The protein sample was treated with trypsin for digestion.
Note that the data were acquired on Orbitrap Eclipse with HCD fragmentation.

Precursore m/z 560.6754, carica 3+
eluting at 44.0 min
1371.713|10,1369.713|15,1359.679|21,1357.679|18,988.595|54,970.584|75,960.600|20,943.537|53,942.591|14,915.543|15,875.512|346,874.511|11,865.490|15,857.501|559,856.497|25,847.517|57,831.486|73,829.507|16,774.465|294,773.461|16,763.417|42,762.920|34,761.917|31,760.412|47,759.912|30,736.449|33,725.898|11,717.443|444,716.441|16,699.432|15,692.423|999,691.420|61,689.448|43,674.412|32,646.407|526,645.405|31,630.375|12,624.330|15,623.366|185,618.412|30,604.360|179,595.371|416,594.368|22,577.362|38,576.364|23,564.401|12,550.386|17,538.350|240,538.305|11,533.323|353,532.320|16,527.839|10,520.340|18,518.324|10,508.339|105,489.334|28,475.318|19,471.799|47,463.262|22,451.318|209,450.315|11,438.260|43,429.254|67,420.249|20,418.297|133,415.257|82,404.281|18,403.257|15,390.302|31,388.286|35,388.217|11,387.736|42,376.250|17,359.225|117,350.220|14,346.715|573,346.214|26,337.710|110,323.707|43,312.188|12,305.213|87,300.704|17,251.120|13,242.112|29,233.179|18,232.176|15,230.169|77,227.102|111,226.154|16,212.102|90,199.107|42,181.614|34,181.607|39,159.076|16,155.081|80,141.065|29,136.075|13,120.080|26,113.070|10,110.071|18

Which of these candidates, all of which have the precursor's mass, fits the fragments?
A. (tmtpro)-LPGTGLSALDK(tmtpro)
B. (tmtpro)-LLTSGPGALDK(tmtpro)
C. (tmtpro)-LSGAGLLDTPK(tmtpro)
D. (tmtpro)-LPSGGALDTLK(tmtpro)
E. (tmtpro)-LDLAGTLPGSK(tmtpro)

Option E. How many b and y ions match? 2 for A, 2 for B, 2 for C, 3 for D and 13 for E.

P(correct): 0.99
Fragment ions: {"692.423": "y4", "346.715": "y4^2", "857.501": "b6-H2O", "646.407": "b3", "717.443": "b4", "595.371": "y3", "533.323": "b2", "875.512": "b6", "774.465": "b5", "538.350": "y2", "451.318": "y1", "418.297": "b1", "337.710": "y4-H2O^2", "305.213": "cleaved tag", "155.081": "internal PG", "970.584": "b7-H2O", "847.517": "a6", "988.595": "b7", "689.448": "a4", "577.362": "y3-H2O", "674.412": "y4-H2O", "390.302": "a1", "618.412": "a3", "141.065": "internal GT-H2O", "242.112": "internal PGS", "960.600": "a7", "520.340": "y2-H2O", "159.076": "internal GT", "403.257": "y5^2", "699.432": "b4-H2O", "312.188": "internal TLP"}